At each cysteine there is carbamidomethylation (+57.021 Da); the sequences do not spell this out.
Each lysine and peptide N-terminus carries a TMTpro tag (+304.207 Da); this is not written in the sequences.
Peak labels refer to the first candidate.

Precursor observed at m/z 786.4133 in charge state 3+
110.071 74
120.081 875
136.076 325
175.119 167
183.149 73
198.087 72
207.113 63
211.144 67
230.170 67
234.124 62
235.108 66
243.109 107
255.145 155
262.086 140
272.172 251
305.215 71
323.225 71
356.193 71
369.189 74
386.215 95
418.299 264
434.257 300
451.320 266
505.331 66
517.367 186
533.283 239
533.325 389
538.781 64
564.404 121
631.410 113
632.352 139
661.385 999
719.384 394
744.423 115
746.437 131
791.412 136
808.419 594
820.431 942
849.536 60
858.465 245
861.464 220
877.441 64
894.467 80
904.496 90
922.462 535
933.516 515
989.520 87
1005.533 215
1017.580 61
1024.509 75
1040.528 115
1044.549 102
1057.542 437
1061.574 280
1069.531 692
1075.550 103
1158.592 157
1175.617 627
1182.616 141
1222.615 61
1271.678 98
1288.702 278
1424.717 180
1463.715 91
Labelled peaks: {"F immonium": 120.081, "y1": 175.119, "internal-NQ": 243.109, "y2-17": 255.145, "internal-M(ox)N": 262.086, "y2": 272.172, "cleaved tag": 305.215, "internal-LNQ": 356.193, "y3-17": 369.189, "y3": 386.215, "b1": 434.257, "a2": 505.331, "y4": 533.283, "b2": 533.325, "y5": 632.352, "b3": 661.385, "y6": 719.384, "b4-64": 744.423, "b4": 808.419, "y7": 820.431, "b5-64": 858.465, "a5": 894.467, "b5": 922.462, "y8": 933.516, "b6-64": 1005.533, "y9-17": 1044.549, "y9": 1061.574, "b6": 1069.531, "y10-17": 1158.592, "y10": 1175.617, "b7": 1182.616, "y11-17": 1271.678, "y11": 1288.702, "b9": 1424.717}
Proposed sequence: EVQM(ox)NFLNQLTSVFNPR
Chance of being right: 99%
Precursor mass error: +0.5 ppm; Share of listed intensity explained: 74%; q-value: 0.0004; Neutral mass: 2356.218 Da

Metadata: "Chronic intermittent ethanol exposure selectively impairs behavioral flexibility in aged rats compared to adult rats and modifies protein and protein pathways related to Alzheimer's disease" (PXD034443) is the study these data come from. Origin (species): Rattus norvegicus. Sample details: material: hippocampus; time: young adult (8 weeks old at start); tmt mix: ethanol gavage and water gavage rats; fraction: 20. Digestion enzyme: trypsin. Mass spectrometer: Q Exactive HF.